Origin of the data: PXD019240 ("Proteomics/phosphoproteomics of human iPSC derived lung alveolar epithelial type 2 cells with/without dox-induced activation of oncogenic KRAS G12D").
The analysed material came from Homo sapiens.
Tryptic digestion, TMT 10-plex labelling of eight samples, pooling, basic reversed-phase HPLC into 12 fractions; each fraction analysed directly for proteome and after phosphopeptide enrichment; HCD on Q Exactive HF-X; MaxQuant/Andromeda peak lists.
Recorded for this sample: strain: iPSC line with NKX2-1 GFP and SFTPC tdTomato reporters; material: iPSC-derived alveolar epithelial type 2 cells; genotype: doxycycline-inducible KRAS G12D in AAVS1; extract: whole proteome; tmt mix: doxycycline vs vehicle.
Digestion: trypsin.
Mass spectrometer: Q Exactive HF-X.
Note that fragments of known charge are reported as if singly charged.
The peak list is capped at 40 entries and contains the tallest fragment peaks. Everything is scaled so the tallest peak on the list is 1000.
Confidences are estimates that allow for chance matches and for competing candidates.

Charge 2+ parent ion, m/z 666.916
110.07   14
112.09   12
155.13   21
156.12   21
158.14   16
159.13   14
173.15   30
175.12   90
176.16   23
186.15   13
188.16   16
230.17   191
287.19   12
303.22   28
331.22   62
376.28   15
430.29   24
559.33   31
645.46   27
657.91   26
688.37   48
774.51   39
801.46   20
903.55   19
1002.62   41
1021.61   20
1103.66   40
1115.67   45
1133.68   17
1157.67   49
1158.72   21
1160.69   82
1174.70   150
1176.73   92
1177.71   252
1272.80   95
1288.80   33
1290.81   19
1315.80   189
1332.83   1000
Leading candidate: [TMT6plex]-TVEEIK[TMT6plex]R
Confidence in the match: confident, 99%
Calculated mass: 1331.8178 Da
Bond coverage: 6 of 6
Source protein: Lysophosphatidylcholine acyltransferase 1 (LPCAT1, Q8NF37)
Taxon: Homo sapiens
Order not fixed by the main ion series: none
Peak labels:
* 1332.83 = prec
* 230.17 = cleaved tag
* 175.12 = y1
* 331.22 = b1
* 688.37 = b4
* 1002.62 = y6
* 774.51 = y4
* 559.33 = b3
* 303.22 = a1
* 645.46 = y3
* 657.91 = prec-18^2+
* 430.29 = b2
* 1158.72 = b6
* 801.46 = b5
* 903.55 = y5
* 112.09 = immonium R-17